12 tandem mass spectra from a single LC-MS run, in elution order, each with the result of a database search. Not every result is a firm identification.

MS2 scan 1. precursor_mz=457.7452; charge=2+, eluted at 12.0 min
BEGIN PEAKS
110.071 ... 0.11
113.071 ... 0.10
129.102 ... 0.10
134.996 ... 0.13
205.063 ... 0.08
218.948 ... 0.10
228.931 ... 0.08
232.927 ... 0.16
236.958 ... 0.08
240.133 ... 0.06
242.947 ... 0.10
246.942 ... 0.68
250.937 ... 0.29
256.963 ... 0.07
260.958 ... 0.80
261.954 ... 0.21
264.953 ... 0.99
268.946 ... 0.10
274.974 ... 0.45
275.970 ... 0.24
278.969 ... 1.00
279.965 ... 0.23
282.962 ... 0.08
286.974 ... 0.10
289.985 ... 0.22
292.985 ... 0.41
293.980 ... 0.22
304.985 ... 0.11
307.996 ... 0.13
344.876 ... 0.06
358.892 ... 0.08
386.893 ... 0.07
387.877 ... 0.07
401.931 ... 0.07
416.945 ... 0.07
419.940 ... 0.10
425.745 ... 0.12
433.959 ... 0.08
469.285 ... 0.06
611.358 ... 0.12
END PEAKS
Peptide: M[Oxidation]GVAAH[Carbamidomethyl]KK 0.35 or anything else 0.65
Fragment assignments:
ion	m/z
y5	611.358
precursor-CH4SO 2+	425.745
imm. H	110.071
y1-H2O	129.102
b2	205.063
y3	469.285
b3-CH4SO	240.133

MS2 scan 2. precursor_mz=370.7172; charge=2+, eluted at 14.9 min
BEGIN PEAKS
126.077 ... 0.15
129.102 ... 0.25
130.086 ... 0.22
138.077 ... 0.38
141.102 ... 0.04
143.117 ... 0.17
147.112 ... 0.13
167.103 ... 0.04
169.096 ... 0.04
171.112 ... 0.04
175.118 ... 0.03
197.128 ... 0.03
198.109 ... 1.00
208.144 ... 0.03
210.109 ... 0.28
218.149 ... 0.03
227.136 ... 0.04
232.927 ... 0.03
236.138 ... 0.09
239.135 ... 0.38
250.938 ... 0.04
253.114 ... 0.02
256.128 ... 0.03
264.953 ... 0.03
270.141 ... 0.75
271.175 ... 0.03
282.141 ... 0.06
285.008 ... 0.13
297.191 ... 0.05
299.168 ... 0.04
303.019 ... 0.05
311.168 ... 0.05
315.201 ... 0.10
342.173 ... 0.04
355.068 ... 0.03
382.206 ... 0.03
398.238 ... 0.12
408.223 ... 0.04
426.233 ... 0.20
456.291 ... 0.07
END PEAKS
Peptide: QVAQ[Ammonia-loss]LAK 0.20 or Q[Ammonia-loss]VAQLAK 0.15 or anything else 0.65
Same sequence; the site is what is uncertain.
Fragment assignments for the leading candidate:
ion	m/z
y1-H2O	129.102
y1-NH3	130.086
y1	147.112
b3-NH3	282.141
b3	299.168
y2	218.149
a3	271.175

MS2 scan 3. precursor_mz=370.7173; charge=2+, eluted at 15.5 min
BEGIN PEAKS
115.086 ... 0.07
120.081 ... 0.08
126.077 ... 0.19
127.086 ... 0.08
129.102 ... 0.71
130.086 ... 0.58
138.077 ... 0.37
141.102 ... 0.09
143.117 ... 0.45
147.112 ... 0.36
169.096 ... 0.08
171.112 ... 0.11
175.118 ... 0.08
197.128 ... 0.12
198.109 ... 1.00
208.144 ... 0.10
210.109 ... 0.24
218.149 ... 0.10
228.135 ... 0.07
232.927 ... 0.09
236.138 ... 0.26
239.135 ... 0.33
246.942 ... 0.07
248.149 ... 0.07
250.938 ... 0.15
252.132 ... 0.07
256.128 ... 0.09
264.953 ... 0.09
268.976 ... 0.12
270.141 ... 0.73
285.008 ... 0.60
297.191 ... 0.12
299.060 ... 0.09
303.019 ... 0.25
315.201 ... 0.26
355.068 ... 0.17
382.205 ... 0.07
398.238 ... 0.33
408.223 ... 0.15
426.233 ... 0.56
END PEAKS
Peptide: no peptide assigned

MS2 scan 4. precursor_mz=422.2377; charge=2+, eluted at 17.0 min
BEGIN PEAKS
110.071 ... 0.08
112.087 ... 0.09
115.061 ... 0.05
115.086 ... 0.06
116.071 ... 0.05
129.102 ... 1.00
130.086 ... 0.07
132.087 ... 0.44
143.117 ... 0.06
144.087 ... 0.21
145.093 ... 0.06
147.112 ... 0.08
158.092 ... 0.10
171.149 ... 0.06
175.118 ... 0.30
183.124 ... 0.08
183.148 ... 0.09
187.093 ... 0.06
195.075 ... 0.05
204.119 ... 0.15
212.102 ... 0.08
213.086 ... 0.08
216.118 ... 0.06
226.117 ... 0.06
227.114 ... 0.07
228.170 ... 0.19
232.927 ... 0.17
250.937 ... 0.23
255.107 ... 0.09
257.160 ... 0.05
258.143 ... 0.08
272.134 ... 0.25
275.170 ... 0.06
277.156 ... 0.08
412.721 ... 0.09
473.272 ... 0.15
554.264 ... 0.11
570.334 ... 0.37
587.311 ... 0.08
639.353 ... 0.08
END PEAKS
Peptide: QKNPTQK 0.35 or RPQDGLR picked at isotope +2 0.30 or anything else 0.35
The evidence is split between these peptides.
Fragment assignments for the leading candidate:
ion	m/z
y1-H2O	129.102
y4	473.272
y1	147.112
y5	587.311
y2-NH3	258.143
y1-NH3	130.086
b4-NH3 2+	226.117
y2	275.170
b2	257.160

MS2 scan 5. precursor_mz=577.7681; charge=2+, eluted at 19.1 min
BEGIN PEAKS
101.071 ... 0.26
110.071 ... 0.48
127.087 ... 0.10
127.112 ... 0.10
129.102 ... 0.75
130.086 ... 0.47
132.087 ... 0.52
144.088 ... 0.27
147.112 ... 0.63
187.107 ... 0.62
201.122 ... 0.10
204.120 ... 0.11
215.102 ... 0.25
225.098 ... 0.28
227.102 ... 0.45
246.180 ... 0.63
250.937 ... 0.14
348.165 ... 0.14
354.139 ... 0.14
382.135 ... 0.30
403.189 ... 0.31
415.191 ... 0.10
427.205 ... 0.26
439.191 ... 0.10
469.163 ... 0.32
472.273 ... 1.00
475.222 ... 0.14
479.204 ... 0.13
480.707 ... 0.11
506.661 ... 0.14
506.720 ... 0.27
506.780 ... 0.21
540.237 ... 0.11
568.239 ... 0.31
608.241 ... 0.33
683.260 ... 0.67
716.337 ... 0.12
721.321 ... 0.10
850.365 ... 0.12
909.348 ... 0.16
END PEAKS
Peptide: DVSHEDPEVK 0.99
Backbone bonds with an ion: 7 of 9
Fragment assignments:
ion	m/z
y4	472.273
y1-H2O	129.102
b6	683.260
y2	246.180
y1	147.112
a2	187.107
imm. H	110.071
y1-NH3	130.086
int PE	227.102
int SHED	469.163
b5	568.239
int HED	382.135
int SH	225.098
y7 2+	427.205
b2	215.102
b8	909.348
int SHE	354.139
y6	716.337
a5	540.237
b4	439.191

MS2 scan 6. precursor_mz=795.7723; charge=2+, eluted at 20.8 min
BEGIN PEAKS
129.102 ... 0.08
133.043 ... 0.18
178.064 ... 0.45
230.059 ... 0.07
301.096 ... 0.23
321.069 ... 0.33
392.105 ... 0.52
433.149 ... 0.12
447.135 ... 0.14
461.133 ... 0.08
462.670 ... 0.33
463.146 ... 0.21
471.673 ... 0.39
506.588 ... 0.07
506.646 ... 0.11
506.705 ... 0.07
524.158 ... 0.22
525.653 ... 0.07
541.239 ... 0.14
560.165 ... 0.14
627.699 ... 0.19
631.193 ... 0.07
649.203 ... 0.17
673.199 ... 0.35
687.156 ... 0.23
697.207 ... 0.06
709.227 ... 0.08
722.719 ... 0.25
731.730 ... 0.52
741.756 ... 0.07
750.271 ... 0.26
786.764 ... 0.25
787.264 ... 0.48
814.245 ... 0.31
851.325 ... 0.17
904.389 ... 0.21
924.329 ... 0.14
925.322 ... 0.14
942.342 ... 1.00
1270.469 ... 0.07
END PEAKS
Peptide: C[Carbamidomethyl]C[Carbamidomethyl]AAADPHEC[Carbamidomethyl]YAK + a calcium ion in place of two protons (+37.947 Da) (site open) 0.90
Fragment assignments:
ion	m/z
y7	942.342
b3	392.105
precursor-NH3 2+	787.264
y7 2+	471.673
b2	321.069
y7-H2O 2+	462.670
b12 2+	722.719
precursor-H2O 2+	786.764
b4	463.146
a1	133.043
b6	649.203
y4	541.239
y7-NH3	925.322
y7-H2O	924.329
b8-H2O 2+	433.149
y1-H2O	129.102
b6-H2O	631.193
y11	1270.469
b9 2+	525.653

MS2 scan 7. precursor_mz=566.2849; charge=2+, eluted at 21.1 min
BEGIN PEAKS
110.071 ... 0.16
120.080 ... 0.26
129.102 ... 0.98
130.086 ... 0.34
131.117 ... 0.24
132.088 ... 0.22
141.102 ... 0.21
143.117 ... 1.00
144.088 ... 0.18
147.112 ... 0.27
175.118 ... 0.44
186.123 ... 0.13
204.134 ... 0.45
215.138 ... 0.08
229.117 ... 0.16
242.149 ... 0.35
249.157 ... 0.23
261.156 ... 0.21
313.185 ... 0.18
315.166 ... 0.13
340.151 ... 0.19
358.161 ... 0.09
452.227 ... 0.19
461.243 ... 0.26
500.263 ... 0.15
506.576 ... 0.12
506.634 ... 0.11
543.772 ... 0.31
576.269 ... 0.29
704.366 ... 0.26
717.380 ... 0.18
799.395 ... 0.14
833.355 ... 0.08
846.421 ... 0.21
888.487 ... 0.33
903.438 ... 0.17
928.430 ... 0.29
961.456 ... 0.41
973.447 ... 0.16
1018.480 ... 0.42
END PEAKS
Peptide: LDELRD[Carbamidomethyl]EGK 0.40 or LDE[Carbamidomethyl]LRDEGK 0.35 or anything else 0.25
Same sequence; the site is what is uncertain.
Fragment assignments for the leading candidate:
ion	m/z
y1-H2O	129.102
y2	204.134
y8	1018.480
y1-NH3	130.086
b7	928.430
y1	147.112
y7 2+	452.227
b3-H2O	340.151
y7	903.438
b2	229.117
b6	799.395
y3-H2O	315.166
y2-H2O	186.123
b3	358.161

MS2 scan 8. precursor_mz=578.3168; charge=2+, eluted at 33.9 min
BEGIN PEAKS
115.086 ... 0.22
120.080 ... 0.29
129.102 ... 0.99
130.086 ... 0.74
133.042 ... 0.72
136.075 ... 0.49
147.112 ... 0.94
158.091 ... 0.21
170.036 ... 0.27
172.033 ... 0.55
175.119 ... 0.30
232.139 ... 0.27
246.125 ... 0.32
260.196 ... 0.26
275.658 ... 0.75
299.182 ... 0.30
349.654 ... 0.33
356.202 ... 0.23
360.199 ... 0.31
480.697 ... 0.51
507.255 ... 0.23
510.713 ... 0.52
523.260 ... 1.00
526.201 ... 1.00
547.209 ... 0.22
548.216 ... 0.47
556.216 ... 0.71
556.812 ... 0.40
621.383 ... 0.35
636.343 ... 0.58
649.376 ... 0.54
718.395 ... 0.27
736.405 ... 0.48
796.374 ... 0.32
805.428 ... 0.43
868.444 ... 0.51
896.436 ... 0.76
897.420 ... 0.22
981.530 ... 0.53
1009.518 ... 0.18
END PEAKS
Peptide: [Carbamyl]-VRGPPVSC[Carbamidomethyl]IK 0.75 or anything else 0.25
Fragment assignments:
ion	m/z
y1-H2O	129.102
y1	147.112
b8	896.436
b5 2+	275.658
y1-NH3	130.086
imm. C(cam)	133.042
b6	649.376
a9	981.530
a8	868.444
b7	736.405
a6	621.383
b2	299.182
b7-H2O	718.395
y2	260.196
y4	507.255
b3	356.202
a1	115.086
b9	1009.518

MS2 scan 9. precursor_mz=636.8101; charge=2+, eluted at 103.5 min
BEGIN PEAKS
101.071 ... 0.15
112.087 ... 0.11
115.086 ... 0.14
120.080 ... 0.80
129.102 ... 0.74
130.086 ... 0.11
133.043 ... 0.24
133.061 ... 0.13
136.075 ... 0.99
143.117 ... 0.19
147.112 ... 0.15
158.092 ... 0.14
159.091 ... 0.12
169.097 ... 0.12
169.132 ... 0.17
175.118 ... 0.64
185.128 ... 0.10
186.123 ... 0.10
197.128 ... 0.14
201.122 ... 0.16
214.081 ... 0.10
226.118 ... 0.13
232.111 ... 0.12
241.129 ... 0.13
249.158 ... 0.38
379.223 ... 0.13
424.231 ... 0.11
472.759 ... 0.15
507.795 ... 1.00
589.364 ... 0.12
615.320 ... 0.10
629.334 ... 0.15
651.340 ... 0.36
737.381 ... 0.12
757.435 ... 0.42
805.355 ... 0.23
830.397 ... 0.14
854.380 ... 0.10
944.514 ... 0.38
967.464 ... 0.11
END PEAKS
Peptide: C[Pyro-carbamidomethyl]DTRPQLLMR 0.75 or anything else 0.25
Fragment assignments:
ion	m/z
y8 2+	507.795
y1	175.118
y6	757.435
imm. Q	101.071
y1-NH3	158.092
y6 2+	379.223
b8	967.464
imm. R-NH3	112.087
b7	854.380

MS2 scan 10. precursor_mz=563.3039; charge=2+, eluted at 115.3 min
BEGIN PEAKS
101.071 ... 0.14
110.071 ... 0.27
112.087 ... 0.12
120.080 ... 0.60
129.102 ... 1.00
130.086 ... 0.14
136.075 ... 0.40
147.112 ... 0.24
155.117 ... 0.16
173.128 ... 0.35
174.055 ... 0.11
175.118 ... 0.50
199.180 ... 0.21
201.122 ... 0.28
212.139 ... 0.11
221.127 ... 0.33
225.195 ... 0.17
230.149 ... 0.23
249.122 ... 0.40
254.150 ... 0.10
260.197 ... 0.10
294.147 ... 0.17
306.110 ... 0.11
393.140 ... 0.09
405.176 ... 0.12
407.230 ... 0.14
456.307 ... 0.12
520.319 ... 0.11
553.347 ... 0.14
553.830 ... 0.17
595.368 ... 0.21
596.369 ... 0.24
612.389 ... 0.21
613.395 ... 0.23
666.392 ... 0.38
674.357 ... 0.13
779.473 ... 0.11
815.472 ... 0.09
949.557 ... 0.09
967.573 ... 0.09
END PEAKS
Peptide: QGHN[Ammonia-loss]SVFLIK 0.20 or Q[Ammonia-loss]GHNSVFLIK 0.15 or anything else 0.65
Same sequence; the site is what is uncertain.
Fragment assignments for the leading candidate:
ion	m/z
y1-H2O	129.102
imm. F	120.080
imm. H	110.071
y1	147.112
y1-NH3	130.086
a1	101.071
y2	260.197

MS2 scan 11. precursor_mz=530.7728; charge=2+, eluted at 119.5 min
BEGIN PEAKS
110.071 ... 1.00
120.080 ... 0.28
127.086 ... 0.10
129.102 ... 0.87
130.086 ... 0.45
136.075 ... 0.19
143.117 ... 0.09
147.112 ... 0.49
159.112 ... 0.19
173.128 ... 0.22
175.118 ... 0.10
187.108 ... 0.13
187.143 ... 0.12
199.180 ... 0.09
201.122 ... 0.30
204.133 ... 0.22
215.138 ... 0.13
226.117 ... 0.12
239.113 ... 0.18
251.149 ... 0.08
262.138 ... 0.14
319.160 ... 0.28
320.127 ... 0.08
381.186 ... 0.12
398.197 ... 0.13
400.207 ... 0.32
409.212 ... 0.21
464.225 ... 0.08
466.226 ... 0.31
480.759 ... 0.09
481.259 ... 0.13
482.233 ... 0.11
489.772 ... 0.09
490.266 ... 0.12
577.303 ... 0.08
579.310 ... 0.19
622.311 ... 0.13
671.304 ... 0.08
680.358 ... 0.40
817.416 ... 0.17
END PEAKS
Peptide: [Carbamyl]-SLHTLFGDK 0.90
Backbone bonds with an ion: 7 of 8
Fragment assignments:
ion	m/z
imm. H	110.071
y1-H2O	129.102
y1	147.112
y1-NH3	130.086
y6	680.358
b7 2+	400.207
y4	466.226
y3	319.160
imm. F	120.080
y7 2+	409.212
y5	579.310
int HT	239.113
y7	817.416
y2	262.138
int TL	215.138
b3	381.186
b2-H2O	226.117
int TL-CO	187.143
b4	482.233
b4-H2O	464.225
int LH	251.149
b5-H2O	577.303

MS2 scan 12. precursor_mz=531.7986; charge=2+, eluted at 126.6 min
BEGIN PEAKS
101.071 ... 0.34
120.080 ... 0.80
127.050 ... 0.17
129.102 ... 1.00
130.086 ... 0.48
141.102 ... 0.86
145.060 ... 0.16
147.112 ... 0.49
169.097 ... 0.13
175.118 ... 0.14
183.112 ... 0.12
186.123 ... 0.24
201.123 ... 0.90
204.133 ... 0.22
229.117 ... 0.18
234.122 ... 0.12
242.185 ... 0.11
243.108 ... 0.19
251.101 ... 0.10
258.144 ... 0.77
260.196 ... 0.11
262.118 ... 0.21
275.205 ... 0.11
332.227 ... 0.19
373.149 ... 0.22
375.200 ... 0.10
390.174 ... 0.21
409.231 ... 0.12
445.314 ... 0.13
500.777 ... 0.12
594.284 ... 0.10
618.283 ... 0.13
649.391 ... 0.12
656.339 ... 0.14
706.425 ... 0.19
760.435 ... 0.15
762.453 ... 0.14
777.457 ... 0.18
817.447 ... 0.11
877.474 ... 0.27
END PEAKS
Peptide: [Carbamidomethyl]-KDLQNFLK 0.40 or K[Carbamidomethyl]DLQNFLK 0.35 or anything else 0.25
Same sequence; the site is what is uncertain.
Fragment assignments for the leading candidate:
ion	m/z
y1-H2O	129.102
imm. F	120.080
y1	147.112
y1-NH3	130.086
imm. Q	101.071
y7	877.474
b1	186.123
int QNF	390.174
y6	762.453
b5	656.339
y2	260.196
y2-H2O	242.185
int NFL	375.200

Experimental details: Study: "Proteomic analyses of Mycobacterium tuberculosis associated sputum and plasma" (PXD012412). The study covers Mycobacterium tuberculosis and Homo sapiens. Sample conditions: extract: FASP tryptic digest. Proteolytic enzyme: trypsin. These are HCD spectra acquired on Q Exactive.